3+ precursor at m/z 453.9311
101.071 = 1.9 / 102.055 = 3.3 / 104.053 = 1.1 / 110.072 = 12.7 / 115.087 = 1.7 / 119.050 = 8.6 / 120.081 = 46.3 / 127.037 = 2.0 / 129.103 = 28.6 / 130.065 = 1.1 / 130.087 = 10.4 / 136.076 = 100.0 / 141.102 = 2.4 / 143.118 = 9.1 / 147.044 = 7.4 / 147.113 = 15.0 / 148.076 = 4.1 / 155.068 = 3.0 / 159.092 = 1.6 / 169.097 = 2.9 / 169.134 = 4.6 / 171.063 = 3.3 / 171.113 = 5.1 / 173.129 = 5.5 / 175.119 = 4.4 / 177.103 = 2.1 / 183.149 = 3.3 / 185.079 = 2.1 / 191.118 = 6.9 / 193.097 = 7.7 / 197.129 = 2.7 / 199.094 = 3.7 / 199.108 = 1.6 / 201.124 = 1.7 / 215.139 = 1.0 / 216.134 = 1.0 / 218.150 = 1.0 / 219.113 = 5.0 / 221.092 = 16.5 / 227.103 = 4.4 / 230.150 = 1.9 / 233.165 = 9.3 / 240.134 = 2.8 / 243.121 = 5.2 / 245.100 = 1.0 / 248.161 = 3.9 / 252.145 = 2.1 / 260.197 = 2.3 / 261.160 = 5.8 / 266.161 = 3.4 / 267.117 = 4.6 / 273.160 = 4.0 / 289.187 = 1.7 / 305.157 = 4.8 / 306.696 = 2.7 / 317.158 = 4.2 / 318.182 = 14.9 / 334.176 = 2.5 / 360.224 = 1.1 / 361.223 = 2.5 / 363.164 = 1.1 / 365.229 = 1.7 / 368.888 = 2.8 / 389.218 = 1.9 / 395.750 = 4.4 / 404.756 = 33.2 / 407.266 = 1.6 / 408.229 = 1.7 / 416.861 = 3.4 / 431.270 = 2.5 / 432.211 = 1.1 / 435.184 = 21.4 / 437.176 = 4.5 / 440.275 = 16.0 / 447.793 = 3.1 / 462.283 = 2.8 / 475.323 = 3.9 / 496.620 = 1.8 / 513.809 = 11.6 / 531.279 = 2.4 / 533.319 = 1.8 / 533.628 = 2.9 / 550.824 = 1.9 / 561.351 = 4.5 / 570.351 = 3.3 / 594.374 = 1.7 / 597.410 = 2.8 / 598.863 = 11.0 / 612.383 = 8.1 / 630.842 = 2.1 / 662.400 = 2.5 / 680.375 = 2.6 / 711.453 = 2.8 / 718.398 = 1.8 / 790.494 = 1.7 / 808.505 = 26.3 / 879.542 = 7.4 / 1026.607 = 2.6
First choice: YGLFAPVHKVTK (high)
Modifications: none | Formula: C66H102N16O15 | Calculated monoisotopic mass: 1358.7711 Da | Precursor mass error: +0.3 ppm | Matched intensity: 75% | Bond coverage: 10 of 11 | Residues whose order the peaks leave open: K9-V10
Fragment matches:
- imm(H), 110.072
- imm(F), 120.081
- y1-H2O, 129.103
- y1-NH3, 130.087
- imm(Y), 136.076
- internal-AP-CO, 141.102
- internal-GL-CO, 143.118
- y1, 147.113
- internal-AP, 169.097
- internal-PV-CO, 169.134
- internal-GL, 171.113
- internal-VT-CO, 173.129
- internal-FA-CO, 191.118
- a2, 193.097
- internal-PV, 197.129
- internal-VT, 201.124
- internal-FA, 219.113
- b2, 221.092
- y2-H2O, 230.150
- internal-LF-CO, 233.165
- y2, 248.161
- internal-LF, 261.160
- internal-HK, 266.161
- y5²⁺, 306.696
- internal-GLF, 318.182
- b3, 334.176
- internal-VHK, 365.229
- internal-GLFA, 389.218
- y7-H2O²⁺, 395.750
- y7²⁺, 404.756
- y8-H2O²⁺, 431.270
- y8²⁺, 440.275
- internal-PVHK, 462.283
- y4, 475.323
- y9²⁺, 513.809
- y10-H2O²⁺, 561.351
- y10²⁺, 570.351
- y5-H2O, 594.374
- y11²⁺, 598.863
- y5, 612.383
- internal-PVHKVT, 662.400
- y6, 711.453
- y7-H2O, 790.494
- y7, 808.505
- y8, 879.542
- y9, 1026.607

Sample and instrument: Taxon: Homo sapiens. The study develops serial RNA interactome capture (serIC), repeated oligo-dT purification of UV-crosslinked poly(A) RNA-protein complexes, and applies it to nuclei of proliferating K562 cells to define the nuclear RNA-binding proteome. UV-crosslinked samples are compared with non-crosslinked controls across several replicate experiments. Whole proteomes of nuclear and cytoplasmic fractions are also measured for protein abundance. Sample conditions: strain: K562; material: cytoplasmic fraction; extract: total protein; method: nanoLC-MS/MS Q Exactive Plus, data-dependent. Protein cleavage by trypsin. The fragments were produced by HCD.